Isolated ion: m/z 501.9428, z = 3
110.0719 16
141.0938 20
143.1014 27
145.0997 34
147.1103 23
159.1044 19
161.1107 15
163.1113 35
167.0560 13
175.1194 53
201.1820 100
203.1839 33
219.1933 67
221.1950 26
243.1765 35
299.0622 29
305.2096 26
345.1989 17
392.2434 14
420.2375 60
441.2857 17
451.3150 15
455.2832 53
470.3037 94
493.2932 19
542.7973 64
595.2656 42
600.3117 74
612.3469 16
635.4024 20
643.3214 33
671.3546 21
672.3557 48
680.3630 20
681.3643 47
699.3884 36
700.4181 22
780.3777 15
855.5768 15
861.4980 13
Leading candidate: [iTRAQ8plex]-DGK[iTRAQ8plex]PYC[Carbamidomethyl]R 80%
Peak identities:
- y1, 175.1194
- y4, 595.2656
- y6(2+), 542.7973
- b1, 420.2375
- b3(2+), 455.2832
- a1, 392.2434

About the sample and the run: Sample from Penaeus vannamei. The sample: material: hepatopancreas; treatment: white spot syndrome virus infection; time: 12 h post infection. Digestion: trypsin. Tandem mass spectra were obtained on Q Exactive HF.